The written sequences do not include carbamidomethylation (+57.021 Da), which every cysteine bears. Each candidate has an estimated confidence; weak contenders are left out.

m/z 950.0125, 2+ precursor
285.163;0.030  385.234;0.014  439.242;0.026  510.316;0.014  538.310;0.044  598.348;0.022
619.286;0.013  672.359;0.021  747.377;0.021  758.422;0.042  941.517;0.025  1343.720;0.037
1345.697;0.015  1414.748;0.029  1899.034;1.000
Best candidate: AVNVTAPGGGSLKKENNSR, uncertain, 60%
Measured neutral mass: 1898.010 Da
Assignments:
* 285.163 = b3
* 619.286 = y5
* 672.359 = y13 2+
* 747.377 = y6
* 1343.720 = y13
* 1414.748 = y14

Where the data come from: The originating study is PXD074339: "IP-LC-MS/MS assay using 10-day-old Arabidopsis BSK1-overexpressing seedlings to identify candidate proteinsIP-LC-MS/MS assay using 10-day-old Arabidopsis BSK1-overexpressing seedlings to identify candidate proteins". Taxonomy: Arabidopsis thaliana. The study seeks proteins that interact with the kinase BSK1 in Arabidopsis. Experimental condition: material: seedlings; time: 10 days; extract: anti-GFP immunoprecipitation. Digestion protease: trypsin. Tandem mass spectra were obtained on timsTOF Pro by means of CID fragmentation.